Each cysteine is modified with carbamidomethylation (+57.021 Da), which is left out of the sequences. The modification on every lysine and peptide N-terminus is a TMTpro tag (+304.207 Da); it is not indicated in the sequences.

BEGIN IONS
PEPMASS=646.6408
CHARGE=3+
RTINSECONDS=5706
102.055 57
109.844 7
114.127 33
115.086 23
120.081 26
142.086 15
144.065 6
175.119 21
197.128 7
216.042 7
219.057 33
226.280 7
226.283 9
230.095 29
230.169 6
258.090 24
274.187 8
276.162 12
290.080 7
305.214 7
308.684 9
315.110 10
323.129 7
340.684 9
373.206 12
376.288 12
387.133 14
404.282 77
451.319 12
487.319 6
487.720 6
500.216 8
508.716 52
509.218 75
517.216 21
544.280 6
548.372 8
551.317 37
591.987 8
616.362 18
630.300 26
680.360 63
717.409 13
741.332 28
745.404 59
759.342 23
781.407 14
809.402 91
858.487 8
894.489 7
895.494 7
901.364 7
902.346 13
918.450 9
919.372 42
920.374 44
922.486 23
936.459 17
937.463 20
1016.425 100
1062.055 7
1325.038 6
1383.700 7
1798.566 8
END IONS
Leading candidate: VM[+15.9949]EEIPCEIY[+79.9663]VR (high, 99%)
Mods: oxidation on M2 and phosphorylation on Y10
Molecular formula: C75[13C]7H134N17[15N]2O28PS2
Mass error: +0.3 ppm
Bond coverage: 11 of 11
Protein: Neuropilin and tolloid-like protein 2 (NETO2, Q8NC67)
Residues: 500-511
Residues the ladder does not order: none
Annotation: 102.06 -> Imm-E | 175.12 -> y_1 | 216.04 -> Imm-Y(ph) | 230.10 -> internal PC-CO | 258.09 -> internal PC | 274.19 -> y_2 | 290.08 -> internal CE | 305.21 -> intact tag | 376.29 -> a_1 | 387.13 -> internal PCE | 404.28 -> b_1 | 487.32 -> b_2-CH4SO | 500.22 -> internal EIPC | 508.72 -> y_7 2+ | 517.22 -> y_3 | 551.32 -> b_2 | 616.36 -> b_3-CH4SO | 630.30 -> y_4 | 680.36 -> b_3 | 741.33 -> y_5-H2O | 745.40 -> b_4-CH4SO | 759.34 -> y_5 | 781.41 -> a_4 | 809.40 -> b_4 | 858.49 -> b_5-CH4SO | 894.49 -> a_5 | 895.49 -> a_5 isotope | 901.36 -> y_6-H2O | 902.35 -> y_6-NH3 | 919.37 -> y_6 | 920.37 -> y_6 isotope | 922.49 -> b_5 | 1016.43 -> y_7

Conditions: The material is from Homo sapiens. Urea lysis, reduction/alkylation, trypsin digestion, C18 desalting, TMTpro labelling and pooling, anti-phosphotyrosine (4G10, PT-66) immunoprecipitation plus Fe-NTA enrichment; 140-min C18 nanoLC gradient, DDA on Orbitrap Exploris 480. Experimental condition: material: cultured cancer cells; medium: RPMI-1640 with 10% FBS; extract: phosphotyrosine peptide immunoprecipitation then Fe-NTA enrichment. Proteins were proteolysed with trypsin. Spectra from Orbitrap Exploris 480, fragmentation method HCD.